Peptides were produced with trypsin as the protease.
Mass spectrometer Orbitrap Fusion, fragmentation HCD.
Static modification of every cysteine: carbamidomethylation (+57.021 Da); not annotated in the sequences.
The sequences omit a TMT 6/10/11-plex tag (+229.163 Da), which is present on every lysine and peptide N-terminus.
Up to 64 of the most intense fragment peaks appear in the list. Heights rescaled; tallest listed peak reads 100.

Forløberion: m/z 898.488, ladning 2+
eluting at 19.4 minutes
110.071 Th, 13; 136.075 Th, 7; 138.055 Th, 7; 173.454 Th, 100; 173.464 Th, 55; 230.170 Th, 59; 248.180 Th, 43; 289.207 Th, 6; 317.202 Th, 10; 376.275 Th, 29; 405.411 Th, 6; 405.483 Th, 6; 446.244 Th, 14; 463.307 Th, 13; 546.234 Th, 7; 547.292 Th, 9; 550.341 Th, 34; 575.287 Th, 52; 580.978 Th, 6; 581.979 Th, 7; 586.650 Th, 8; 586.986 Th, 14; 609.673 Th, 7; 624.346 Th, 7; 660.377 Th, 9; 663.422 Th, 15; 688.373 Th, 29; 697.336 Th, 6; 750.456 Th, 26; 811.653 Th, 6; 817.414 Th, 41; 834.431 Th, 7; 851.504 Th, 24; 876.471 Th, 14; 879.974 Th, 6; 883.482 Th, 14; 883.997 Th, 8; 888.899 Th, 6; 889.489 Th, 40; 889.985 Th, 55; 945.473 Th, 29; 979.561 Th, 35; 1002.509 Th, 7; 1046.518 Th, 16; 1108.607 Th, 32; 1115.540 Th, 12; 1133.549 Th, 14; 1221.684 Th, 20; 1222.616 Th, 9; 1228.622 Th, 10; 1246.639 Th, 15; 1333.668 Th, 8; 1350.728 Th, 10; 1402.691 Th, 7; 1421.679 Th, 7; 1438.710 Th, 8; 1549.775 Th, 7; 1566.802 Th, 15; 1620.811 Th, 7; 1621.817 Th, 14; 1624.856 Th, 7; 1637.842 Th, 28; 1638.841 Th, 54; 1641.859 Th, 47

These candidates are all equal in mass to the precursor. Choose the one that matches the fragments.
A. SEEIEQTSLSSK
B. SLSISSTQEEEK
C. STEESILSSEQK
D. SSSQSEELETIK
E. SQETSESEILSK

(A)
b and y ions matched: 20 for A, 2 for B, 3 for C, 2 for D and 4 for E.

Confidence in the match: almost certain
Assignments:
230.17 cleaved tag
289.21 a1
317.20 b1
376.28 y1
446.24 b2
463.31 y2
547.29 a3
550.34 y3
575.29 b3
660.38 a4
663.42 y4
688.37 b4
750.46 y5
817.41 b5
851.50 y6
889.49 precursor-H2O 2+
889.99 precursor-H2O 2+ M+1
945.47 b6
979.56 y7
1046.52 b7
1108.61 y8
1115.54 b8-H2O
1133.55 b8
1221.68 y9
1228.62 b9-H2O
1246.64 b9
1333.67 b10
1350.73 y10
1402.69 b11-H2O